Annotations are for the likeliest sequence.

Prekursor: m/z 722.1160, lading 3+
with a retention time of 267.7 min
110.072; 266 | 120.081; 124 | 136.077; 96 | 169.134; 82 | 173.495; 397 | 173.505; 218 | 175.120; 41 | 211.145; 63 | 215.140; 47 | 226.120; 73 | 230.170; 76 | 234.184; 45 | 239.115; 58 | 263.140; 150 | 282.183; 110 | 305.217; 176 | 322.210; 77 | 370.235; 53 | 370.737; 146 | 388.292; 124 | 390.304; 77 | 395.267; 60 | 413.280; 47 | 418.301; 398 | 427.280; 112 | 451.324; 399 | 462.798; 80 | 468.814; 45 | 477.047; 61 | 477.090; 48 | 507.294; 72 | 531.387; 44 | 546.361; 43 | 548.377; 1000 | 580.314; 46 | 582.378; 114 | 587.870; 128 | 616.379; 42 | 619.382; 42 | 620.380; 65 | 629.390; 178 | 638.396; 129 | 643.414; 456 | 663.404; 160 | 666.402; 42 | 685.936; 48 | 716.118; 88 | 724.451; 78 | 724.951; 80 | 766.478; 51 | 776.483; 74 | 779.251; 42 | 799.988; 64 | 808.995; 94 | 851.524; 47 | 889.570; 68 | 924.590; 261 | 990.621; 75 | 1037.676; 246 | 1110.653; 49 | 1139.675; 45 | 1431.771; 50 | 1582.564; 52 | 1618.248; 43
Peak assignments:
y1 +K(tmtpro) 451.324
y2 +P 548.377
y3 +D 663.404
y4 +L 776.483
y5 +L 889.570
y6 +T 990.621
b1 +(tmtpro)-L 418.301
b3 +PQ 643.414
b6 +PLA 924.590
b7 +I 1037.676
b8++ +H 587.870
b9++ +T 638.396
b12++ +LLD 808.995
y7-NH3 1110.653
b9-H2O++ 629.390
b10-H2O++ 685.936
b12-H2O++ 799.988
a1 390.304
prec-H2O+++ 716.118
int. PL 211.145
int. TL 215.140
int. PQ 226.120
int. HT 239.115
int. PLA 282.183
int. PLAI 395.267
int. PQPLA 507.294
int. PQPLAI 620.380
imm. H 110.072
intact tag 305.217
Possible sequences:
- (tmtpro)-LPQPLAIHTLLDPK(tmtpro) (99%)
Molecular formula: C89[13C]14H172N20[15N]4O25; Precursor error: -0.7 ppm; Bonds covered: 10 of 13; Source protein: tRNA (cytidine(32)/guanosine(34)-2'-O)-methyltransferase (Ftsj1, Q8CBC7); Protein positions: 303-316; Precursor neutral mass: 2163.326 Da; Residues whose order the peaks leave open: P2-Q3, P4-A6

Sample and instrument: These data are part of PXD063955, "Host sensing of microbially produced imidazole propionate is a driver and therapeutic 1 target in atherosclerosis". The specimen is from Mus musculus. The protease used was trypsin. The instrument was Orbitrap Fusion, and the fragmentation method was HCD.